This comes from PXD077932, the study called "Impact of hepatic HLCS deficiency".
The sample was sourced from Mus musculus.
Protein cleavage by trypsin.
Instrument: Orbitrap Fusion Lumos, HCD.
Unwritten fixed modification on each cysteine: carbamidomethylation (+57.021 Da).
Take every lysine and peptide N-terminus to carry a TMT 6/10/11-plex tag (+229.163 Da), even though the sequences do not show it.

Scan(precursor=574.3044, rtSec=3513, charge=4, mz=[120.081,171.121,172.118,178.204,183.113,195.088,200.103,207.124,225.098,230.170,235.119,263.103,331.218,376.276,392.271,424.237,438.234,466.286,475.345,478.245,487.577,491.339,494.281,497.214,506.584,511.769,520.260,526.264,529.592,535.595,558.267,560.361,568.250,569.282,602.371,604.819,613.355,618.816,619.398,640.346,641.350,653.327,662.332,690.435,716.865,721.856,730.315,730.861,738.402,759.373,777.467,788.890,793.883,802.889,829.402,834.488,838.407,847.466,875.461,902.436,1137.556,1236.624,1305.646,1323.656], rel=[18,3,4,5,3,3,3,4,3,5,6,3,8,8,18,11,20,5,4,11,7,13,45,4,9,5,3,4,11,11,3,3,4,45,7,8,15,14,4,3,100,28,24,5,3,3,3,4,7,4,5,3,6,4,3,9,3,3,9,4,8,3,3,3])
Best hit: none found